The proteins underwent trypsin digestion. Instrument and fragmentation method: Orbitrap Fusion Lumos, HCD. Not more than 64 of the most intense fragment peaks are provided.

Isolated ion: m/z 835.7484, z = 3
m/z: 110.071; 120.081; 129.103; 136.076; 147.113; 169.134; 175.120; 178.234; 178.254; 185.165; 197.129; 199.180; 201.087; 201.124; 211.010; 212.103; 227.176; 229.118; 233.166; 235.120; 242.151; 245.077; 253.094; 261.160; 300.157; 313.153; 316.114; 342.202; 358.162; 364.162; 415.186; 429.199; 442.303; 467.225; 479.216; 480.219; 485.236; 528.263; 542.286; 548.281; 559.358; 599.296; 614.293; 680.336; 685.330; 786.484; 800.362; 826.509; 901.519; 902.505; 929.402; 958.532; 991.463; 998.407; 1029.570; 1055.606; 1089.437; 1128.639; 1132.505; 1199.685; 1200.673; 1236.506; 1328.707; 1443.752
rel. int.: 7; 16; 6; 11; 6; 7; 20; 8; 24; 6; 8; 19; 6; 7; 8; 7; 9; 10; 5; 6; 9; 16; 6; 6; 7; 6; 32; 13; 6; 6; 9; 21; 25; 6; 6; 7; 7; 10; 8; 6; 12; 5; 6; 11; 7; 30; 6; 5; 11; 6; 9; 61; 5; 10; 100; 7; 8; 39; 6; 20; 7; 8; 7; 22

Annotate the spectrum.
147.11 (y1), 442.30 (y4), 826.51 (y8), 1055.61 (y11), 253.09 (b2), 614.29 (b5), 685.33 (b6), 800.36 (b7), 929.40 (b8), 1089.44 (b9), 1236.51 (b10), 129.10 (y1-H2O), 110.07 (immonium H), 120.08 (immonium F), 136.08 (immonium Y)

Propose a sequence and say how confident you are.
HDVYVADEC(+57.02)FLTGTAAEAIPVVK
Confidence in the match: 0.99
Probably co-isolated: ILDEAVAGDNIGTLLR [z=2] - 175.12 (y1), 227.18 (b2), 342.20 (b3), 542.29 (b5), 559.36 (y5), 786.48 (y7), 958.53 (y9), 1029.57 (y10), 1128.64 (y11), 1199.69 (y12), 1443.75 (y14)